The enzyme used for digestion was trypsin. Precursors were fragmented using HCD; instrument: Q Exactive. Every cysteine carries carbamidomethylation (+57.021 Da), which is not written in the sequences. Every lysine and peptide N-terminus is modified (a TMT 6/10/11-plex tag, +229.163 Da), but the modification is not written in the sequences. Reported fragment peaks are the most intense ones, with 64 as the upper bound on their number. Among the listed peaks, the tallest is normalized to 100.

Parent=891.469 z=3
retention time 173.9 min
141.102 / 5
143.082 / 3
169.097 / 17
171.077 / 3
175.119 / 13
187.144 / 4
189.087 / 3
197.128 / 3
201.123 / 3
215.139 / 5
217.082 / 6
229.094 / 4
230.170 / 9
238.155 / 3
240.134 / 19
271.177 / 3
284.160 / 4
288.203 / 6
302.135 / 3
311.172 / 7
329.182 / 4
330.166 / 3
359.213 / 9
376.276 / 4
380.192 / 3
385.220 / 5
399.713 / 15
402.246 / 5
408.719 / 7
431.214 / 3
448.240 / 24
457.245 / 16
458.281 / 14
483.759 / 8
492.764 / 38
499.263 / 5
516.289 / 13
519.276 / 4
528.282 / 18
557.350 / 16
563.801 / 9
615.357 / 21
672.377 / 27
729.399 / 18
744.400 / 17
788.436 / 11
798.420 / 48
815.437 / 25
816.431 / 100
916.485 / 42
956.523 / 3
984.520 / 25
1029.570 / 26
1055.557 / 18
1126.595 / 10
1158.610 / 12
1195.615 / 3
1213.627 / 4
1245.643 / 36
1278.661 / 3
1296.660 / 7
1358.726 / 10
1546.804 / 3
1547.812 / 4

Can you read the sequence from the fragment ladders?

Neutral precursor mass: 2671.385 Da, from m/z 891.469 at charge 3+.

y ladder, read from the C-terminal end, beginning with water plus a proton (19.018):
y1 175.119: +156.101 = R
y2 288.203: +113.084 = L/I
y3 402.246: +114.043 = N
y4 516.289: +114.043 = N
y5 615.357: +99.068 = V
y6 744.400: +129.043 = E
y7 815.437: +71.037 = A
y8 916.485: +101.048 = T
y9 1029.570: +113.085 = L/I
y10 1158.610: +129.040 = E
y11 1245.643: +87.033 = S
y12 1358.726: +113.083 = L/I
y14 1546.804: +188.078 = a gap consistent with G + M, or S + T
Last y -> MH+ (whole peptide): 1125.59 = a gap of unknown composition

b fragments, read from the N-terminus, starting with one proton (1.007):
b1 359.213: +358.206 = E with the terminal +229.16
b2 458.281: +99.068 = V
b3 557.350: +99.069 = V
b4 672.377: +115.027 = D
b5 729.399: +57.022 = G
b6 816.431: +87.032 = S
b8 984.520: +168.089 = a gap consistent with A + P
b9 1055.557: +71.037 = A
b10 1126.595: +71.038 = A
b11 1213.627: +87.032 = S

Across the two ladders, b 1213.627 to the complement of y 1358.726: 101.05 = T

That gives EVVDGS<168.089>AASTLSELTAEVNNLR; these steps do not settle the rest. Read L as L or I.

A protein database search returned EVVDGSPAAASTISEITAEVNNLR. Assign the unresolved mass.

Gap 168.089 -> PA (168.090)
The whole peptide comes to 2671.387 Da, against 2671.385 measured.

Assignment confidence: 99%
Fragment assignments:
- 141.10: int(PA-CO)
- 143.08: int(AA)
- 169.10: int(PA)
- 171.08: int(ST-H2O)
- 175.12: y1
- 187.14: int(TI-CO)
- 189.09: int(ST)
- 197.13: int(TI-H2O)
- 201.12: int(IS)
- 215.14: int(TI)
- 217.08: int(SE)
- 229.09: int(NN)
- 230.17: tag ion
- 240.13: int(PAA)
- 271.18: y2-NH3
- 288.20: y2
- 302.14: int(TAE)
- 311.17: int(PAAA)
- 330.17: int(ISE)
- 359.21: b1
- 385.22: y3-NH3
- 399.71: y7-NH3 2+
- 402.25: y3
- 431.21: int(TISE)
- 458.28: b2
- 499.26: y4-NH3
- 516.29: y4
- 557.35: b3
- 615.36: y5
- 672.38: b4
- 729.40: b5
- 744.40: y6
- 788.44: a6
- 798.42: b6-H2O
- 815.44: y7
- 816.43: b6
- 916.49: y8
- 956.52: a8
- 984.52: b8
- 1029.57: y9
- 1055.56: b9
- 1126.60: b10
- 1158.61: y10
- 1195.62: b11-H2O
- 1213.63: b11
- 1245.64: y11
- 1296.66: b12-H2O
- 1358.73: y12
- 1546.80: y14
- 1547.81: y14 M+1